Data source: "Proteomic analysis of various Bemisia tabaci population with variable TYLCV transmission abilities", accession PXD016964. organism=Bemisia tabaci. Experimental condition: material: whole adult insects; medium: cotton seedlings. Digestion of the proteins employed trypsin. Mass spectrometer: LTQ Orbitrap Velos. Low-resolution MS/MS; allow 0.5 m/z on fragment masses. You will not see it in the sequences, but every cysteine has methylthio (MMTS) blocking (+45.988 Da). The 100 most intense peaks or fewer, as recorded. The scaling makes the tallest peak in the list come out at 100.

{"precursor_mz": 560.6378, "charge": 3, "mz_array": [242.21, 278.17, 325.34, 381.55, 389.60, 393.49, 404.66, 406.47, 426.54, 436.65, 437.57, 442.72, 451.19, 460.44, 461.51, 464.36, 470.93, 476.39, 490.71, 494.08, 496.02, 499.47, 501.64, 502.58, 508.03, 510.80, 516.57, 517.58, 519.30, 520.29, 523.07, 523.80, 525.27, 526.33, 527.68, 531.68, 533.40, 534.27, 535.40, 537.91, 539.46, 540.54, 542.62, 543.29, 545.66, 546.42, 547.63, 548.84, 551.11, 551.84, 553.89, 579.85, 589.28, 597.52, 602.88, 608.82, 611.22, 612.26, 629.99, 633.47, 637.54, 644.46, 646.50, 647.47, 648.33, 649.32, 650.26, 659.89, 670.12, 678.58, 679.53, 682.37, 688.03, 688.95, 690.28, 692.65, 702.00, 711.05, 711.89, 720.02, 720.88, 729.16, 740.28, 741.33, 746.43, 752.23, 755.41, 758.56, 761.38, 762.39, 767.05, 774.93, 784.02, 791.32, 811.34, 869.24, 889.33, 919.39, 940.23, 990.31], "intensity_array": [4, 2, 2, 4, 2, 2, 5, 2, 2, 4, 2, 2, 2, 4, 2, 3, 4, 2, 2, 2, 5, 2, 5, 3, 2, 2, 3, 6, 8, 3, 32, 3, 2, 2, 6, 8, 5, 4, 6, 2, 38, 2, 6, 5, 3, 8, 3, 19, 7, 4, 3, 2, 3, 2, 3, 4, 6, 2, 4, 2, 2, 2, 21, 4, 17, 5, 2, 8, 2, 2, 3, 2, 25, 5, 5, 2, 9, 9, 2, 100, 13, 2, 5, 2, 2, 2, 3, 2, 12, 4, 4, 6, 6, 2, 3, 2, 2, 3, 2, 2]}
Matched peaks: y4 at 519.30 | y5 at 648.33 | y6 at 761.38 | y11²⁺ at 646.50 | y12²⁺ at 720.02 | y13³⁺ at 523.07 | b2 at 242.21 | b5 at 589.28 | b8 at 919.39 | y12-H2O²⁺ at 711.05 | y4 13C at 520.29 | y5 13C at 649.32 | y6 13C at 762.39
Candidate sequences:
1) IKM(+15.99)SLTTQLEDTKR (prob. 99%)
PTMs: oxidation on M3 | Formula: C70H126N20O25S | Backbone bonds with an ion: 7 of 13 | From protein: Myosin heavy chain, muscle (BEMITA_LOCUS1370, A0A9P0A0Z4) | Precursor neutral mass: 1678.892 Da